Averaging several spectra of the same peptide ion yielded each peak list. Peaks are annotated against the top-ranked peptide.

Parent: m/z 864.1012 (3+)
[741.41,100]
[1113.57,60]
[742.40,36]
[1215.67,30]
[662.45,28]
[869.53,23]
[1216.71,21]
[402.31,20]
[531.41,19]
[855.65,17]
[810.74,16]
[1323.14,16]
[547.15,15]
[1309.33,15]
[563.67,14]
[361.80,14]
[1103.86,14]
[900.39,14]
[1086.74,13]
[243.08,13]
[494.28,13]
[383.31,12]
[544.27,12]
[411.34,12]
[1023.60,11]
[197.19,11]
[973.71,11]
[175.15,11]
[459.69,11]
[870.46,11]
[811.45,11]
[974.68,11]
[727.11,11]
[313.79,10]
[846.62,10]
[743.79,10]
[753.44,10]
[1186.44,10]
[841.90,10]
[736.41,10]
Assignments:
* 175.15 = y1
* 402.31 = y4
* 531.41 = y5
* 741.41 = y7
* 869.53 = y8
* 1113.57 = y10
* 753.44 = b7
* 810.74 = b8
* 973.71 = b9
* 1086.74 = b10
* 1215.67 = b11
* 494.28 = b5-H2O
* 736.41 = b7-NH3
* 742.40 = y7 isotope
* 870.46 = y8 isotope
* 1216.71 = b11 isotope
Candidate peptides:
1. TPLTVLQGYLEMMN[+0.9840]EQPLEGAVR - 99%
Chemical formula: C113H184N28O37S2; Calculated monoisotopic mass: 2589.2819 Da; Intensity explained: 57%

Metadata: Sampled organism(s): Escherichia coli. Fragmentation | HCD. Fragment m/z values are accurate only to about 0.5.